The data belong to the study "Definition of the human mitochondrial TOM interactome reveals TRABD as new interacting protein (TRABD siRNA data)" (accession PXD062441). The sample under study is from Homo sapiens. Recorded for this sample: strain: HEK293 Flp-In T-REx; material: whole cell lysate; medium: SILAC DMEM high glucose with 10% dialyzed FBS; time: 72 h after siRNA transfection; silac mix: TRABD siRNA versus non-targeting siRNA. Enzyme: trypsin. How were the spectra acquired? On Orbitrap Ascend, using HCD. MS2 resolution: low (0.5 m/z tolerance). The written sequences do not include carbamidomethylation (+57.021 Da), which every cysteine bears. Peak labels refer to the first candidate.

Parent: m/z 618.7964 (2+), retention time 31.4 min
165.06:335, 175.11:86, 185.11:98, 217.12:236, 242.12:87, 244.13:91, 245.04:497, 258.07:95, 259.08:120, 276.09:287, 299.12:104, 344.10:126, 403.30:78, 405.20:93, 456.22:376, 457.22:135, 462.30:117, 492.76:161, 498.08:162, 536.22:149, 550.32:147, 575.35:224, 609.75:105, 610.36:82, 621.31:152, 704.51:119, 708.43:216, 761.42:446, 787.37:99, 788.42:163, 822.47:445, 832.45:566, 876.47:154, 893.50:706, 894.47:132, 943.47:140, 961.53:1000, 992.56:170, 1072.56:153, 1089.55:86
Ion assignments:
| m/z | ion |
|---|---|
| 185.11 | y1+ +R(+10) |
| 299.12 | y2+ +N |
| 462.30 | y3+ +Y |
| 575.35 | y4+ +L |
| 704.51 | y5+ +E |
| 761.42 | y6+ +G |
| 832.45 | y7+ +A |
| 961.53 | y8+ +E |
| 1089.55 | y9+ +Q |
| 276.09 | b2+ +FQ |
| 405.20 | b3+ +E |
| 943.47 | y8-H2O+ |
| 1072.56 | y9-NH3+ |
| 258.07 | b2-H2O+ |
| 259.08 | b2-NH3+ |
| 609.75 | precursor-H2O++ |
Top candidate: FQEAGELYNR(+10)
Reliability: 99%
Not ruled out: none
PTMs: a heavy SILAC label on R10; Theoretical neutral mass: 1235.5810 Da; Error: -2.2 ppm; Intensity explained: 43%; Cleavages seen: 9 of 9; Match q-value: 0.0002; Stretches of unproven order: none